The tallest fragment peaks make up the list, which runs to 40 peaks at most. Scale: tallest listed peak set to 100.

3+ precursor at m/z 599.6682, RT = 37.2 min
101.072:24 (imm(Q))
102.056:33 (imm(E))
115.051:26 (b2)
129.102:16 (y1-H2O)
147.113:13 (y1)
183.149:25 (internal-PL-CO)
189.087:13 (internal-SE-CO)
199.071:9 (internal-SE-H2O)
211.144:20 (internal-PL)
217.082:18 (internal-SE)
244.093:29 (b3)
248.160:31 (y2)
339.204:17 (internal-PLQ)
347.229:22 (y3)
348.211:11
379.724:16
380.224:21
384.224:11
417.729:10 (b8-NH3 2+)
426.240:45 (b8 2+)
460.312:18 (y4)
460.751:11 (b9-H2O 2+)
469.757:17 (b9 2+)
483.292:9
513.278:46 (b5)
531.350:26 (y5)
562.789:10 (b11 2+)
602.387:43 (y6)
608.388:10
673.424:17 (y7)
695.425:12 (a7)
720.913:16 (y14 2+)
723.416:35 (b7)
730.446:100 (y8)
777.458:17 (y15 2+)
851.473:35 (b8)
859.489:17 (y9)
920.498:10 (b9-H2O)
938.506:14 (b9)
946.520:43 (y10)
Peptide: GGELRPLQSEGAAALVTK
Reliability: 0.99
Next best: none
PTMs: none
Monoisotopic mass: 1795.9792 Da
Cleavages seen: 15 of 17
Protein's organism: Homo sapiens
Measured neutral mass: 1795.983 Da
Stretches of unproven order: P6-L7

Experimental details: The sample under study is from Homo sapiens. The sample: strain: HEK293T; medium: DMEM with 10% fetal calf serum and 2 mM glutamine; method: Q Exactive, HCD, label-free. Spectra were acquired by HCD fragmentation.